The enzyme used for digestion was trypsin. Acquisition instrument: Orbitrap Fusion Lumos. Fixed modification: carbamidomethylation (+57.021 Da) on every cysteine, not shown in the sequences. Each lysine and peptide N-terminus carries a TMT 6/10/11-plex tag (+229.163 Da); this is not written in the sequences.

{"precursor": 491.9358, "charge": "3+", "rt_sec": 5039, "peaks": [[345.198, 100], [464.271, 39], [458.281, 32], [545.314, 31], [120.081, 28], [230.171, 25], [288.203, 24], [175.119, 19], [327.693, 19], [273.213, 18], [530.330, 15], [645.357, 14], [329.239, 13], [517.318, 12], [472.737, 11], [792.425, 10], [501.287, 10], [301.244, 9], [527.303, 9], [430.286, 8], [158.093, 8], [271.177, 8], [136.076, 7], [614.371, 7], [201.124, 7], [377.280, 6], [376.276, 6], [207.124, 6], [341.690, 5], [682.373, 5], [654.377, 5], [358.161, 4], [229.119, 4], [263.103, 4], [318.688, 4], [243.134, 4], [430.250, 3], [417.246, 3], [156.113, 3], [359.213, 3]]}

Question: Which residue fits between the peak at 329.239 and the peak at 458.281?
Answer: The match is glutamate (E): gap 129.042, residue mass 129.043.

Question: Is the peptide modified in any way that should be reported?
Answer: No modifications to list.

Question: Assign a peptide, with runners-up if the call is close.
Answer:
  VESHFDLELR [confident, 99%]

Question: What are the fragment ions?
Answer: 458.281 [b2], 545.314 [b3], 120.081 [imm. F], 230.171 [intact tag], 288.203 [y2], 175.119 [y1], 530.330 [y4], 645.357 [y5], 329.239 [b1], 517.318 [a3], 472.737 [b6++], 792.425 [y6], 301.244 [a1], 527.303 [b3-H2O], 430.286 [a2], 158.093 [y1-NH3], 271.177 [y2-NH3], 201.124 [internal-DL-CO], 341.690 [b4++], 682.373 [b4], 654.377 [a4], 358.161 [internal-DLE], 229.119 [internal-DL], 263.103 [internal-FD], 243.134 [internal-LE], 417.246 [y3]

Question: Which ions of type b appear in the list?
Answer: b1, b2, b3, b4 and b6.